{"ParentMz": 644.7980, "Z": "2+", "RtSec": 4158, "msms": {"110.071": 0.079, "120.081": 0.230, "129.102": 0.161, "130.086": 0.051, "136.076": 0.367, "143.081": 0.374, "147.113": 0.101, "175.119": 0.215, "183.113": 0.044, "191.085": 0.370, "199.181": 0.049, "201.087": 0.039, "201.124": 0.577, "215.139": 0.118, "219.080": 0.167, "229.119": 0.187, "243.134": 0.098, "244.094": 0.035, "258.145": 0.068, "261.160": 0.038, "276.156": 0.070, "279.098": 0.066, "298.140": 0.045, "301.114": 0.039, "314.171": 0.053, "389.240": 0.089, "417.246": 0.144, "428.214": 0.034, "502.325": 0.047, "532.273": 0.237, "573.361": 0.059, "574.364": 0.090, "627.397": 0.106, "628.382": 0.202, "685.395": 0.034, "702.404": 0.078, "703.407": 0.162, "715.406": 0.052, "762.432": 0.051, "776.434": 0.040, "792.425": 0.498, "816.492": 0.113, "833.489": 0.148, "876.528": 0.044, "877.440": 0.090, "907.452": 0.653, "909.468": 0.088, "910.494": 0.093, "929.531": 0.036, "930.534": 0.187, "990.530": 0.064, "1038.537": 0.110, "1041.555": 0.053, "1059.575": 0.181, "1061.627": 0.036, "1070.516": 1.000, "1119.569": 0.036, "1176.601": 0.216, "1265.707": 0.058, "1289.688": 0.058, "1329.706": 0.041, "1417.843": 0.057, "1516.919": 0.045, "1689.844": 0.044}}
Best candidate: SMYDFLDIER, 99%
Mods: none; Formula: C57H85N13O19S; Precursor mass error: +0.7 ppm; Explained intensity: 55%; Measured neutral mass: 1287.581 Da; Stretches of unproven order: S1-M2, F5-L6, I8-E9
Annotated peaks: 1070.516 [y8], 907.452 [y7], 201.124 [int. LD-28], 792.425 [y6], 191.085 [a2], 136.076 [Y immonium], 532.273 [y4], 120.081 [F immonium], 175.119 [y1], 229.119 [int. LD], 219.080 [b2], 417.246 [y3], 215.139 [int. IE-28], 243.134 [int. IE], 279.098 [int. YD], 261.160 [int. FL]

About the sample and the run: Enzymatic digestion was performed using trypsin. Note that the instrument was Orbitrap Exploris 480.